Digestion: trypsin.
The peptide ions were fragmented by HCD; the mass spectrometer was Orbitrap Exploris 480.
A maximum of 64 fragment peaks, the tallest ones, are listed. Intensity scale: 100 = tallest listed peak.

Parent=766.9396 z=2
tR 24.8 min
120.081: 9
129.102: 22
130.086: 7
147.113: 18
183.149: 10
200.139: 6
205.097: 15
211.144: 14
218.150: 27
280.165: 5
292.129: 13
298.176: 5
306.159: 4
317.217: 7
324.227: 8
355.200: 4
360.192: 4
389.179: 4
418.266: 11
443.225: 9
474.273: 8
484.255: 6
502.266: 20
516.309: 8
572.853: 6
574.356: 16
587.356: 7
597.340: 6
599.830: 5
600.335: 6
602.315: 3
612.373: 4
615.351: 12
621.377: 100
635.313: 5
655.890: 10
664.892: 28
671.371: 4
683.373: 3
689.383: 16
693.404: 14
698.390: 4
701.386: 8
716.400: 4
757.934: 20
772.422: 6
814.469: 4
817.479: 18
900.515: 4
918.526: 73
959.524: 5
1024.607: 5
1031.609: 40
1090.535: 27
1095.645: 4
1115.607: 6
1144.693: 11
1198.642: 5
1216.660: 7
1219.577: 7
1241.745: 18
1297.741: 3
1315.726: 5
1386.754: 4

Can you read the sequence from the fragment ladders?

The precursor sits at m/z 766.9396 with charge 2+, so the neutral mass is 1531.865 Da.

Stepping through the y ions from the C-terminus, beginning from water plus a proton (19.018):
y1 147.113: +128.095 = K
y2 218.150: +71.037 = A
y3 317.217: +99.067 = V
y4 418.266: +101.049 = T
y(n) 574.356: +156.090 = possibly R, or G + V (order not shown)
y(n) 689.383: +115.027 = D
y(n) 817.479: +128.096 = K
y(n) 918.526: +101.047 = T
y(n) 1031.609: +113.083 = L/I
y(n) 1144.693: +113.084 = L/I
y(n) 1241.745: +97.052 = P
Spacing between the final y ion and MH+: 291.13 = possibly Q + Y (order not shown)

b-ion series, N-terminus onward, starting at 1.007 (a proton):
b2 205.097: +204.090 = possibly F + G (order not shown)
b3 292.129: +87.032 = S
b4 389.179: +97.050 = P
b5 502.266: +113.087 = L/I
b6 615.351: +113.085 = L/I
b7 716.400: +101.049 = T
b9 959.524: +243.124 = possibly D + K, or R + S (order not shown)
b(n) 1115.607: +156.083 = possibly R, or G + V (order not shown)
b(n) 1216.660: +101.053 = T
b(n) 1315.726: +99.066 = V
b(n) 1386.754: +71.028 = A
From the last b ion up to MH+ less water: 128.11 = K

Combined: <gap 204.090>SPLLTKD<gap 156.083>TVAK. These steps give only the mass of each gap. L is written for L/I.

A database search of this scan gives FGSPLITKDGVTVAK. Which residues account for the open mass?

204.090: FG, 204.090 by calculation
156.083: GV, 156.090 by calculation
Calculated mass 1531.861 Da; observed 1531.865 Da.

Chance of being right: 99%
Ion assignments: 120.081 is F immonium; 129.102 is y1-H2O+; 130.086 is y1-NH3+; 147.113 is y1+; 183.149 is internal PL-CO; 200.139 is y2-H2O+; 205.097 is b2+; 211.144 is internal PL; 218.150 is y2+; 280.165 is internal SPL-H2O; 292.129 is b3+; 298.176 is internal SPL; 317.217 is y3+; 324.227 is internal PLI; 355.200 is internal GSPL; 389.179 is b4+; 418.266 is y4+; 474.273 is a5+; 484.255 is b5-H2O+; 502.266 is b5+; 516.309 is y10++; 572.853 is y11++; 574.356 is y6+; 587.356 is a6+; 597.340 is b6-H2O+; 599.830 is b12-H2O++; 600.335 is b12-H2O++ isotope; 612.373 is y12-H2O++; 615.351 is b6+; 621.377 is y12++; 655.890 is y13-H2O++; 664.892 is y13++; 671.371 is y7-H2O+; 689.383 is y7+; 693.404 is y14++; 698.390 is b7-H2O+; 716.400 is b7+; 757.934 is precursor-H2O++; 817.479 is y8+; 900.515 is y9-H2O+; 918.526 is y9+; 959.524 is b9+; 1031.609 is y10+; 1115.607 is b11+; 1144.693 is y11+; 1198.642 is b12-H2O+; 1216.660 is b12+; 1241.745 is y12+; 1315.726 is b13+; 1386.754 is b14+
Further peaks fit a co-eluting peptide: NAKEPNMLPDTFR [z=2] - 443.225 is b4+; 635.313 is y5+; 1090.535 is y9+; 1219.577 is y10+